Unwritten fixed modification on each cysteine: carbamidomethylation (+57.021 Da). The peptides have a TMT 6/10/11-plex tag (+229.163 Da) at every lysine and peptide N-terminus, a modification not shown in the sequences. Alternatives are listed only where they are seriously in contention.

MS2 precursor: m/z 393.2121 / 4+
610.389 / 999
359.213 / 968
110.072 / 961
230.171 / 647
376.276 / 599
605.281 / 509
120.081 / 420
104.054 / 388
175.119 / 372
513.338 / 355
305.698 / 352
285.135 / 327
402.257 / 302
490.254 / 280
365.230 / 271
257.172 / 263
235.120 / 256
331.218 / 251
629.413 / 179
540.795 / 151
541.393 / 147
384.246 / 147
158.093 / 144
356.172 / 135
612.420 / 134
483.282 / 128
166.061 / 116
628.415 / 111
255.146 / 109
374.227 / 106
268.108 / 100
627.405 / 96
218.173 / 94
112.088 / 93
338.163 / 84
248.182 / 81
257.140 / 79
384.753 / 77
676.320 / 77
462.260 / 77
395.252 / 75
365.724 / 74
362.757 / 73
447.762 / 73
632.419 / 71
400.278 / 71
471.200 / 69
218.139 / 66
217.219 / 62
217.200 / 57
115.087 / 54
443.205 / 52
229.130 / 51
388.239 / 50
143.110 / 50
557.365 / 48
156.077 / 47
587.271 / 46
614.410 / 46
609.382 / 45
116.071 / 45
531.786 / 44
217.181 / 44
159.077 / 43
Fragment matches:
376.28 → y1 +K
513.34 → y2 +H
257.17 → y2^2+
610.39 → y3 +P
305.70 → y3^2+
374.23 → y4^2+ +H
447.76 → y5^2+ +F
483.28 → y6^2+ +A
540.80 → y7^2+ +D
359.21 → b1 +E
490.25 → b2 +M
605.28 → b3 +D
676.32 → b4 +A
531.79 → y7-18^2+
587.27 → b3-18
331.22 → a1
462.26 → a2
235.12 → internal HP
257.14 → internal FH-28
285.14 → internal FH
356.17 → internal AFH
471.20 → internal DAFH
104.05 → imm(M)
110.07 → imm(H)
120.08 → imm(F)
230.17 → whole tag
Assignment: EMDAFHPHK, 0.99
Precursor error: +1.1 ppm | Matched intensity: 69% | Cleavages seen: 8 of 8

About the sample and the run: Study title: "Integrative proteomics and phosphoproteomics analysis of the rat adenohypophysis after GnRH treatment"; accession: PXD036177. The sample was taken from Rattus norvegicus. The sample: material: adenohypophysis; multiplexed conditions: negative control and GnRH (gonadorelin) treated. The digesting enzyme was trypsin. Acquisition: HCD on Q Exactive HF.